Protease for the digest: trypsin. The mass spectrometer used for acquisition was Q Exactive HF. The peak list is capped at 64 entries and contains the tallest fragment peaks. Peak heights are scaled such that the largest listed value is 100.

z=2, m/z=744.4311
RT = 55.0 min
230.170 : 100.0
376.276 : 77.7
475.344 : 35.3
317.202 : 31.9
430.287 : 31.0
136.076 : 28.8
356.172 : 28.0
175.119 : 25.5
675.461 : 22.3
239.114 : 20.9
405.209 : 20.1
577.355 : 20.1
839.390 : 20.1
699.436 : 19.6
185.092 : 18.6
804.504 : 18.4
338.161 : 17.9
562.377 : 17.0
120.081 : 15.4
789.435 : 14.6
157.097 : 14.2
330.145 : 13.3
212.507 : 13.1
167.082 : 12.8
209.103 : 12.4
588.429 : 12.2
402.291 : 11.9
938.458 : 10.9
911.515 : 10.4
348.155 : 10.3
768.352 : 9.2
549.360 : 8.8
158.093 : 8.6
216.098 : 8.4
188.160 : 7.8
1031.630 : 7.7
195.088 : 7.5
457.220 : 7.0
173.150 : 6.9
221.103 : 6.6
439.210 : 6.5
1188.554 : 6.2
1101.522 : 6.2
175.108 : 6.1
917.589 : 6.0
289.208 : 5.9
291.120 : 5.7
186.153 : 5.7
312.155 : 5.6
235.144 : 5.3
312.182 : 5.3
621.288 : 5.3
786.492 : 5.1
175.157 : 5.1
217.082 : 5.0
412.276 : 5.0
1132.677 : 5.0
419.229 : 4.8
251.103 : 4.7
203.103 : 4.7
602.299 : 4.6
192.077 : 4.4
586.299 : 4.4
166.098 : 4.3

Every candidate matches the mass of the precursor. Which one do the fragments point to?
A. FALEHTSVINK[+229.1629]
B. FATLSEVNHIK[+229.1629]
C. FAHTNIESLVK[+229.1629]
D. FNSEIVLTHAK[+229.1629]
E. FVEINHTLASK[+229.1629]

Answer: C (FAHTNIESLVK[+229.1629]). The matched b and y ions number 1 for A, 1 for B, 10 for C, 1 for D and 1 for E.

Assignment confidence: 90%
Interpreted peaks: tag ion (230.170); y_1 (376.276); y_2 (475.344); b_3 (356.172); y_4 (675.461); y_5 (804.504); b_3-H2O (338.161); imm(F) (120.081); y_3 (588.429); y_7 (1031.630); b_4 (457.220); b_4-H2O (439.210); y_6 (917.589); y_5-H2O (786.492); y_8 (1132.677)